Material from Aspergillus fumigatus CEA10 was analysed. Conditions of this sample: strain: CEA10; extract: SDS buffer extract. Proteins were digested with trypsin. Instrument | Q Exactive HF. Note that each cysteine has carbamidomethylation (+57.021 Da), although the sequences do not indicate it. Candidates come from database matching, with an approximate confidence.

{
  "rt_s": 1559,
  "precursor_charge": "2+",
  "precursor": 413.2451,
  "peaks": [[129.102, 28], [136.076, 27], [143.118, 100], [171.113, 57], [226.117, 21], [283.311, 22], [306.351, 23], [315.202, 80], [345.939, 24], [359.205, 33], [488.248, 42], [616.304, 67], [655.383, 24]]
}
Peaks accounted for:
y3 +PAK	315.20
y7	655.38
b2 +AV	171.11
y1-18	129.10
a2	143.12
Putative peptide: AVAAPTPAK (35%)
Measured neutral mass: 824.476 Da